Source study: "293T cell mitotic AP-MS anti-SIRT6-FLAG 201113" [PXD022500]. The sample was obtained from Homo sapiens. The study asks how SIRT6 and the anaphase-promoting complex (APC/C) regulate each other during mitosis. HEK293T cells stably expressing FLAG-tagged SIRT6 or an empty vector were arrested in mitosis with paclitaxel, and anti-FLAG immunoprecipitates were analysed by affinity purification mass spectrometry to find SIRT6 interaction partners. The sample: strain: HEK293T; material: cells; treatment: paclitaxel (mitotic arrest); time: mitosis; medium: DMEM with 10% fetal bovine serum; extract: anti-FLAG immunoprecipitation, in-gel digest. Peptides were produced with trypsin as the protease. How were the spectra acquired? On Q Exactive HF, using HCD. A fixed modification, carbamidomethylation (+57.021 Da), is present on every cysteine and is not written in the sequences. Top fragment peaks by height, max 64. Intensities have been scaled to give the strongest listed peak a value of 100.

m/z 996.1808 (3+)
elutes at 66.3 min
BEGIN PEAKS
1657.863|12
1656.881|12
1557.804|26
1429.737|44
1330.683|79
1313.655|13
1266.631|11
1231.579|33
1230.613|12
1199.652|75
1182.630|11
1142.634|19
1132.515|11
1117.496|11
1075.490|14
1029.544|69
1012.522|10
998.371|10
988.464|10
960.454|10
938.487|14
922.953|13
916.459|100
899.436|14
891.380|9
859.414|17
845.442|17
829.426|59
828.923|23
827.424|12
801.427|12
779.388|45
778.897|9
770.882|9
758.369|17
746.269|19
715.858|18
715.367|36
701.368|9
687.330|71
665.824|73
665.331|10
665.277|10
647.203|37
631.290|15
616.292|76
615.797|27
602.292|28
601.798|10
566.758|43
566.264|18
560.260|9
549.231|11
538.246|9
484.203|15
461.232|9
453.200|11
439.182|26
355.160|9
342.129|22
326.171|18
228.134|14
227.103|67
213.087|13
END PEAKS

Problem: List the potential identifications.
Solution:
1. HVDAHATLN[+0.9840]DGVVVQVMGLLSNNNQALR, 98%

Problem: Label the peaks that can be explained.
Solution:
ion	m/z
VQ internal	228.134
b10++	538.246
b5+	560.260
b11++	566.758
b12++	616.292
b6+	631.290
b13++	665.824
b14++	715.367
b15-NH3++	770.882
b15++	779.388
b8-H2O+	827.424
b16++	828.923
y7+	829.426
b8+	845.442
y8-NH3+	899.436
y8+	916.459
b18++	922.953
b9+	960.454
y9-NH3+	1012.522
y9+	1029.544
b10+	1075.490
b11+	1132.515
y10+	1142.634
y11-NH3+	1182.630
y11+	1199.652
b12+	1231.579
y12-NH3+	1313.655
y12+	1330.683
y13+	1429.737
y14+	1557.804
y15+	1656.881

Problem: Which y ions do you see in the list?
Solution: y7, y8, y9, y10, y11, y12, y13, y14 and y15.

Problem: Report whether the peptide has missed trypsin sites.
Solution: The peptide contains none.